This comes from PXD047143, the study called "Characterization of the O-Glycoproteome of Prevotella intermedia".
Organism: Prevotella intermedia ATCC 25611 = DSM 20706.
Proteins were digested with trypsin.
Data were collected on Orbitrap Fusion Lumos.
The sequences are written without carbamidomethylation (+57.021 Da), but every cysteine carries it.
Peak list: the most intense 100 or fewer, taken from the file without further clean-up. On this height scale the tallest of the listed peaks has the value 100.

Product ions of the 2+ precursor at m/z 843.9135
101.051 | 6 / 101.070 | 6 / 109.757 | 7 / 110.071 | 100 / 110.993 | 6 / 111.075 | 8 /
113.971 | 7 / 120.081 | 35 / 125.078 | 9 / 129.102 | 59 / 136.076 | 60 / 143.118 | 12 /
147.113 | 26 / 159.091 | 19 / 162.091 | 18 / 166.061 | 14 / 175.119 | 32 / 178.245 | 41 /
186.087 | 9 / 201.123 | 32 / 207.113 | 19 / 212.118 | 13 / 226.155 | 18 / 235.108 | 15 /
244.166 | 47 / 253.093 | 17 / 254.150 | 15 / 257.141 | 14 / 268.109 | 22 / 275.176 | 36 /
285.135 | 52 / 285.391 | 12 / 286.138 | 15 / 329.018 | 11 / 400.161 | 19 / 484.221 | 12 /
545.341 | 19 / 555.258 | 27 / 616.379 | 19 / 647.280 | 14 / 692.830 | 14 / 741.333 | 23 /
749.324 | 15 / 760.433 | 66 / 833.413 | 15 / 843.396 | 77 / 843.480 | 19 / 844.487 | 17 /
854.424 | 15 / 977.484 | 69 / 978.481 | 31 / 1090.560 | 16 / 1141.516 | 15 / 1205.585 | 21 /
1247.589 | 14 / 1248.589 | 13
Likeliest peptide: [Delta:H(2)C(2)]-LYHDWISLEEMPK (confidence 0.65)
Measured neutral mass: 1685.812 Da
Explained peaks:
mz,ion
110.071,imm. H
136.076,imm. Y
129.102,y1-H2O
244.166,y2
275.176,a2
555.258,b4
147.113,y1
741.333,b5
159.091,imm. W
226.155,y2-H2O
833.413,y7
854.424,b6
692.830,y11^2
1247.589,y10
1248.589,y10 isotope
111.075,imm. H isotope